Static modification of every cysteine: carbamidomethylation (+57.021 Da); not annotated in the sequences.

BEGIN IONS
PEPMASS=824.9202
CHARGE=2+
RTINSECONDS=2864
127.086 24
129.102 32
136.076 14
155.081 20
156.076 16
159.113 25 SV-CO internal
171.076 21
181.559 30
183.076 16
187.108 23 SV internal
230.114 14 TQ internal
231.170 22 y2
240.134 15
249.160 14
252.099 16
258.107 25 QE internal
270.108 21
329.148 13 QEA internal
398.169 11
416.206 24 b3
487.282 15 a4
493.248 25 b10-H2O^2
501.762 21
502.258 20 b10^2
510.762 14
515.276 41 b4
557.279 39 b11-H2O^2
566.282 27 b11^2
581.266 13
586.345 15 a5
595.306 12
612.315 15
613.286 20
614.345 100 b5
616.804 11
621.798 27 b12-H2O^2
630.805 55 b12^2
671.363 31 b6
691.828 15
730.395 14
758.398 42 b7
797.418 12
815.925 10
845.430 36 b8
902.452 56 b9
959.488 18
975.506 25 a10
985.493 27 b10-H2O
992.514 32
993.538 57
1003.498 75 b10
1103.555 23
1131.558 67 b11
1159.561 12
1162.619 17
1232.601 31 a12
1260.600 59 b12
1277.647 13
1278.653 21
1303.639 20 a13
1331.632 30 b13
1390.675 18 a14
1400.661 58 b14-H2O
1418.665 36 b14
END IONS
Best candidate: VCRVVGSSGTQEASVL 99%
Mods: only the fixed ones
Chemical formula: C67H117N21O25S
Mass error: +0.5 ppm
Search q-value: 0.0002
Protein: Basement membrane-specific heparan sulfate proteoglycan core protein (HSPG2, P98160)
Location: 2502-2517
Organism: Homo sapiens
Precursor neutral mass: 1647.826 Da

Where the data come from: Organism: Homo sapiens. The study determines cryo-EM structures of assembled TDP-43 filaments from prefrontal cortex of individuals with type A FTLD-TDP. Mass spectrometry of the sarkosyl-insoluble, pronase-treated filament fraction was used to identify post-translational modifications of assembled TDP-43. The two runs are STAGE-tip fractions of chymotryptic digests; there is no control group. Digestion enzyme: chymotrypsin. Acquired on Orbitrap Eclipse with HCD.